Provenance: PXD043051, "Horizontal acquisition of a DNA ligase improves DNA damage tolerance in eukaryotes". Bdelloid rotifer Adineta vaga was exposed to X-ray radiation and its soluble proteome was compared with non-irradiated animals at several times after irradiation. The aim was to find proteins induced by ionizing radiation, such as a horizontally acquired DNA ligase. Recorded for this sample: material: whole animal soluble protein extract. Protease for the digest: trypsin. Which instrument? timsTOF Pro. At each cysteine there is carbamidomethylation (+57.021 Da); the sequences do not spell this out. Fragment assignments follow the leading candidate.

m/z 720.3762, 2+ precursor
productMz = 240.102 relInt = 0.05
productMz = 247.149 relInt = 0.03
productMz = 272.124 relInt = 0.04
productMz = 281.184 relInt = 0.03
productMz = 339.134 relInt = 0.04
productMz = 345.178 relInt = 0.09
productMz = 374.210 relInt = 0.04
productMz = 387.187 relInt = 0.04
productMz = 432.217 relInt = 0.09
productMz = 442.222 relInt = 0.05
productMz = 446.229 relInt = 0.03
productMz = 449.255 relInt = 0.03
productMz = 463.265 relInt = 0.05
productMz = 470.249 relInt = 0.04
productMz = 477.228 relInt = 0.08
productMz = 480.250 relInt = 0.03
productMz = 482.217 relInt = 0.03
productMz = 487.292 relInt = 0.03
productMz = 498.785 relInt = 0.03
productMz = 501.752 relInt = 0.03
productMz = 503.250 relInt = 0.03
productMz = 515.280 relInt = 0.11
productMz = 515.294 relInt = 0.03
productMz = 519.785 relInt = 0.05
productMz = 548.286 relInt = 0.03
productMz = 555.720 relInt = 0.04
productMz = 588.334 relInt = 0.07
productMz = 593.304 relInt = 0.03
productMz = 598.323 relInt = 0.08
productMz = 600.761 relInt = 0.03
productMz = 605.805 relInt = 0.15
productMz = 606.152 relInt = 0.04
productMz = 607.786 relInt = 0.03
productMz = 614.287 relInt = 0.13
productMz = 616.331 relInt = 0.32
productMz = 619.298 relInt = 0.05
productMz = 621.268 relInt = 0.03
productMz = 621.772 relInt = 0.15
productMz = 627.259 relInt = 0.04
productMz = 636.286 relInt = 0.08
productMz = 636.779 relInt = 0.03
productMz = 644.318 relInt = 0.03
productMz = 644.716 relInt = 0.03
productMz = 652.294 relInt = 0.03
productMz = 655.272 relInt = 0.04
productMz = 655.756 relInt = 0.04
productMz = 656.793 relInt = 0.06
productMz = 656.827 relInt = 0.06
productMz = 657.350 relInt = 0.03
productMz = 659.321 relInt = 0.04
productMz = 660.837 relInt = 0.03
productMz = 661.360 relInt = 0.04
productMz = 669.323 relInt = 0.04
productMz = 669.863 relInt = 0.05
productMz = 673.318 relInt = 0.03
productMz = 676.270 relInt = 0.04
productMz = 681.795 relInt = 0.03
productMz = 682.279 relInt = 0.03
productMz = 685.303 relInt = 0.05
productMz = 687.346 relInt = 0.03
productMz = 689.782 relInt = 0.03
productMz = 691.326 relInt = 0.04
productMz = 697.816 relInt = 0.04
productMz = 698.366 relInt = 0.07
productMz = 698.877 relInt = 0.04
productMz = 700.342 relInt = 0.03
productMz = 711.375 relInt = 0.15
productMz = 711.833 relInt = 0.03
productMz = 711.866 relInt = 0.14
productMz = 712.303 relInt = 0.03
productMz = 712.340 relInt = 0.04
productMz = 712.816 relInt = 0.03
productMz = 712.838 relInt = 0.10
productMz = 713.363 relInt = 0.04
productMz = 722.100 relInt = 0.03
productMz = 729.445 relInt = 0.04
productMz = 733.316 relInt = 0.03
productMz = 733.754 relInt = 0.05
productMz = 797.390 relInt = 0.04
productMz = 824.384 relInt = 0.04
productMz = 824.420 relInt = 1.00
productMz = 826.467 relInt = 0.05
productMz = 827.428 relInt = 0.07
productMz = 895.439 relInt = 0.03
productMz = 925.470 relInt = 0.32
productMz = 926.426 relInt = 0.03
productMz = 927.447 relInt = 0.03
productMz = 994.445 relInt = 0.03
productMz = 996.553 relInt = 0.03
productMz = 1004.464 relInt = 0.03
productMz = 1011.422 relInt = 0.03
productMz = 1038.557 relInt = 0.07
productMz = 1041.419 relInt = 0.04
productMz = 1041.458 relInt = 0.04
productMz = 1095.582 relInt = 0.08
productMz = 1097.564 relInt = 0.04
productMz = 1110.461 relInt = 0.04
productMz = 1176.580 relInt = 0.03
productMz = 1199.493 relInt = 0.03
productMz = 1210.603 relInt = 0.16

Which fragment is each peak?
{"477.228": "y4", "614.287": "y5", "824.420": "y7", "925.470": "y8", "1038.557": "y9", "519.785": "y9 2+", "1095.582": "y10", "548.286": "y10 2+", "1210.603": "y11", "605.805": "y11 2+", "669.863": "y12 2+", "345.178": "b3", "515.280": "b5", "616.331": "b6", "826.467": "b8", "660.837": "y12-H2O 2+", "598.323": "b6-H2O", "1176.580": "b11-H2O", "487.292": "a5", "588.334": "a6", "711.375": "precursor-H2O 2+", "711.866": "precursor-NH3 2+", "387.187": "int(DGLT)", "449.255": "int(TPLH)", "482.217": "int(LHCA)"}

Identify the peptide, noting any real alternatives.
TKDGLTPLHCAAR - 0.99

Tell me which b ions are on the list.
b3, b5, b6 and b8.